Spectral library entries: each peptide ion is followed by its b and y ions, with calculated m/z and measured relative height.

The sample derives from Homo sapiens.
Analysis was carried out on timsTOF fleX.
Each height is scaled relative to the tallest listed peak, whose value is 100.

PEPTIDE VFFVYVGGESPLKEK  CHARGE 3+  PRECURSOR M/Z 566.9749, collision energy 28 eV
> 394.213 = 29 b3
> 493.281 = 49 b4
> 522.290 = 46 y10^2
> 614.387 = 23 y5
> 653.356 = 56 y12^2
> 656.344 = 16 b5
> 701.419 = 25 y6
> 726.890 = 100 y13^2
> 800.424 = 73 y14^2
> 830.462 = 17 y7
> 887.483 = 27 y8
> 944.505 = 42 y9
> 1043.573 = 33 y10
> 1206.636 = 30 y11

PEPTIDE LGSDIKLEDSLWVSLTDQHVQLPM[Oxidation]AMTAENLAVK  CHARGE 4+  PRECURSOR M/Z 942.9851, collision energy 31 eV
> 488.760 = 64 y9^2
> 646.323 = 83 y12^2
> 673.388 = 45 y6
> 679.354 = 51 b12^2
> 702.865 = 81 y13^2
> 727.435 = 51 b7
> 728.888 = 49 b13^2
> 744.425 = 79 y7
> 828.946 = 54 b15^2
> 845.473 = 11 y8
> 971.504 = 56 b9
> 976.513 = 12 y9
> 1006.501 = 55 y18^2
> 1057.024 = 89 y19^2
> 1069.542 = 66 b19^2
> 1113.567 = 9 y20^2
> 1119.076 = 32 b20^2
> 1171.620 = 53 b11
> 1183.105 = 43 b21^2
> 1206.617 = 73 y22^2
> 1239.647 = 100 b22^2

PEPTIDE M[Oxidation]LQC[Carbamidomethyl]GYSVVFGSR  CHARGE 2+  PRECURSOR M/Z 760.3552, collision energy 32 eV
> 261.127 = 54 b2
> 319.172 = 23 y3
> 389.185 = 42 b3
> 466.241 = 30 y4
> 549.216 = 59 b4
> 565.309 = 52 y5
> 664.378 = 43 y6
> 751.410 = 45 y7
> 769.301 = 100 b6
> 856.333 = 32 b7
> 914.473 = 19 y8
> 955.401 = 9 b8
> 971.495 = 49 y9
> 1054.470 = 38 b9
> 1131.525 = 61 y10
> 1201.538 = 62 b10
> 1259.584 = 39 y11
> 1372.668 = 9 y12

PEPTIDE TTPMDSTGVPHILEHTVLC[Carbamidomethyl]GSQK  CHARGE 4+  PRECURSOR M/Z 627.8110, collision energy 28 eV
> 579.255 = 25 y5
> 692.340 = 51 y6
> 692.866 = 49 y12^2
> 740.361 = 54 b14^2
> 809.922 = 100 y14^2
> 859.456 = 56 y15^2
> 1029.515 = 15 y9

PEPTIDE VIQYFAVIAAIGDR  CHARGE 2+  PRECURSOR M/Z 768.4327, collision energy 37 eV
> 341.218 = 14 b3
> 347.167 = 40 y3
> 460.251 = 19 y4
> 504.282 = 19 b4
> 531.289 = 31 y5
> 602.326 = 79 y6
> 651.350 = 37 b5
> 715.410 = 45 y7
> 722.387 = 59 b6
> 814.478 = 70 y8
> 821.456 = 37 b7
> 885.515 = 100 y9
> 934.540 = 10 b8
> 1005.577 = 11 b9
> 1032.584 = 60 y10
> 1195.647 = 19 y11
> 1323.706 = 15 y12

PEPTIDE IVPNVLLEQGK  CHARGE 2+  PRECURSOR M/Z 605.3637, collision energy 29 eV
> 332.193 = 30 y3
> 424.255 = 46 b4
> 461.235 = 12 y4
> 523.324 = 26 b5
> 574.320 = 46 y5
> 636.408 = 22 b6
> 687.404 = 33 y6
> 786.472 = 24 y7
> 878.535 = 14 b8
> 900.515 = 16 y8
> 997.568 = 100 y9
> 1006.593 = 29 b9
> 1096.636 = 11 y10

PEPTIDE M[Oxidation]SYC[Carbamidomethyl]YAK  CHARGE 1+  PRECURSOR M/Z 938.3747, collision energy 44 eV
> 381.213 = 57 y3
> 398.138 = 100 b3
> 541.244 = 48 y4
> 558.169 = 33 b4
> 704.307 = 35 y5
> 721.232 = 40 b5
> 791.339 = 19 y6
> 792.269 = 28 b6

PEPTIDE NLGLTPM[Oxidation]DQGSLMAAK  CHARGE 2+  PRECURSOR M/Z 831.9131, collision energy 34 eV
> 398.240 = 100 b4
> 499.287 = 34 b5
> 677.365 = 81 y7
> 920.451 = 12 y9
> 1164.539 = 27 y11
> 1435.692 = 27 y14

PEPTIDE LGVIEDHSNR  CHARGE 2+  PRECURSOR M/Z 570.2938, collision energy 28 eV
> 270.181 = 25 b3
> 376.194 = 42 y3
> 383.265 = 48 b4
> 512.308 = 38 b5
> 513.253 = 41 y4
> 627.335 = 20 b6
> 628.280 = 58 y5
> 757.322 = 100 y6
> 764.394 = 25 b7
> 851.426 = 37 b8
> 870.406 = 46 y7
> 965.469 = 29 b9
> 969.475 = 25 y8
> 1026.496 = 13 y9

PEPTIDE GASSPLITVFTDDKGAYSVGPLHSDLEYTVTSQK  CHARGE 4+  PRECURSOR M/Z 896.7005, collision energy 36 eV
> 303.130 = 27 b4
> 400.183 = 100 b5
> 513.267 = 28 b6
> 626.351 = 31 b7
> 663.367 = 51 y6
> 727.398 = 65 b8
> 826.430 = 26 y7
> 826.467 = 30 b9
> 837.920 = 32 y15^2
> 930.971 = 50 y17^2
> 973.535 = 33 b10
> 1068.557 = 38 y9
> 1076.531 = 55 y20^2
> 1306.130 = 27 y24^2

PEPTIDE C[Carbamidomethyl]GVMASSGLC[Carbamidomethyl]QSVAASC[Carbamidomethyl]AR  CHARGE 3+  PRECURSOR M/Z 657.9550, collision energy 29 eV
> 411.200 = 100 y8^2
> 448.168 = 65 b4
> 493.219 = 52 y4
> 564.256 = 55 y5
> 606.237 = 40 b6
> 635.293 = 72 y6
> 693.269 = 43 b7
> 734.361 = 9 y7
> 750.291 = 43 b8
> 821.393 = 76 y8
> 828.369 = 72 y16^2
> 863.375 = 38 b9
> 949.452 = 18 y9

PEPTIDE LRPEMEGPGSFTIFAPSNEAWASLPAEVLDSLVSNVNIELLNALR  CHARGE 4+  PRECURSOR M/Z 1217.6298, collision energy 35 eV
> 473.283 = 32 y4
> 699.451 = 44 y6
> 817.406 = 100 b15^2
> 828.494 = 40 y7
> 1201.567 = 51 b11
> 1355.764 = 18 y12

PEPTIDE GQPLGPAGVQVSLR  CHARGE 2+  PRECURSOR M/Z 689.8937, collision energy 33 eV
> 283.140 = 75 b3
> 375.235 = 36 y3
> 396.224 = 68 b4
> 453.246 = 64 b5
> 474.303 = 34 y4
> 550.298 = 43 b6
> 602.362 = 27 y5
> 621.336 = 18 b7
> 678.357 = 17 b8
> 701.430 = 10 y6
> 758.452 = 62 y7
> 829.489 = 21 y8
> 905.484 = 33 b10
> 926.542 = 100 y9
> 983.563 = 79 y10
> 1004.552 = 11 b11
> 1091.584 = 13 b12
> 1096.647 = 21 y11
> 1193.700 = 12 y12